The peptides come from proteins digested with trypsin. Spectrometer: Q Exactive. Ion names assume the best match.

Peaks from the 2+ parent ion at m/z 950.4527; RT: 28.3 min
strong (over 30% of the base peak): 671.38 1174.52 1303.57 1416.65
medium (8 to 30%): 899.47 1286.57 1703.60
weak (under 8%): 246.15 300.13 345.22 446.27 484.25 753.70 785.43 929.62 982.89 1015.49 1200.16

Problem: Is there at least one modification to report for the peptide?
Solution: Affirmative: carbamidomethylation on C8.

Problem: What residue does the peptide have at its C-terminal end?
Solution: R, arginine.

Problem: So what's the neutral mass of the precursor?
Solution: The neutral mass is 1898.891 Da, from (m/z − 1.00728) × 2.

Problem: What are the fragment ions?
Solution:
m/z 246.15: y2+
m/z 345.22: y3+
m/z 446.27: y4+
m/z 671.38: y6+
m/z 785.43: y7+
m/z 899.47: y9+
m/z 1174.52: y11+
m/z 1303.57: y12+
m/z 1416.65: y13+
m/z 484.25: b5+
m/z 300.13: internal NGQ

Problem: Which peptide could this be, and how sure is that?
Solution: AINGQIEC[+57.0215]DGGNPQTVAR, probability 99%

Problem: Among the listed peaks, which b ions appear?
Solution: b5.

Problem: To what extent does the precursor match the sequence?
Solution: Expected m/z 950.4525; deviation +0.2 ppm.